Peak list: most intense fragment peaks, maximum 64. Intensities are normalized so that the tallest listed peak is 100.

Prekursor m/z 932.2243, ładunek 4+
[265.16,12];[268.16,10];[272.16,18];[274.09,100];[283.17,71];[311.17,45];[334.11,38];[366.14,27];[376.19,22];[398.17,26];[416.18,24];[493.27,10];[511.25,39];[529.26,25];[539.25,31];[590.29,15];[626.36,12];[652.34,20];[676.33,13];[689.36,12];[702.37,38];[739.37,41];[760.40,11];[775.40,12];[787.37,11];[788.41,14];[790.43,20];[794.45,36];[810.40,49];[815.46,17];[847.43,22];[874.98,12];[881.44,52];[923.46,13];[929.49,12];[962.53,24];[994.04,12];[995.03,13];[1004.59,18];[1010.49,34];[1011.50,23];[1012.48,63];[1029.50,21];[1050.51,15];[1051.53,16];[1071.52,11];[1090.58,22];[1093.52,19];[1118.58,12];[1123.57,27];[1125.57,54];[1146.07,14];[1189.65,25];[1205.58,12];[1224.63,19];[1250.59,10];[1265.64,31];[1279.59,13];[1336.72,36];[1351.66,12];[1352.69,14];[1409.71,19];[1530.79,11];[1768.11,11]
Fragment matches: 376.19: y(4)+ | 539.25: y(5)+ +Y | 652.34: y(6)+ +L | 739.37: y(7)+ +S | 810.40: y(8)+ +A | 881.44: y(9)+ +A | 1012.48: y(10)+ +M | 1125.57: y(11)+ +L | 1224.63: y(12)+ +V | 1352.69: y(13)+ +Q | 1409.71: y(14)+ +G | 311.17: b(4)+ | 788.41: b(16)++ | 1051.53: b(21)++ | 283.17: a(4)+ | 272.16: int. ASL
Sequence: GPGVPSDLVLIGDHAFPLAMNSQGQVLMAASLYGSGR
Confidence in the match: very likely
Theoretical neutral mass: 3724.8705 Da; Intensity explained: 36%; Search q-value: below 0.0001; Protein match: Si:ch211-210b2.2 (LOC115569421, A0A671THX7); Organism: Sparus aurata; Neutral mass: 3724.868 Da; Stretches of unproven order: G1-V4, P5-F16, P17-N21, S22-Q23, G34-R37

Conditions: The sample under study is from Sparus aurata. The sample: material: skin mucus; treatment: hypoxia. enzyme=trypsin. Spectra were acquired on Q Exactive.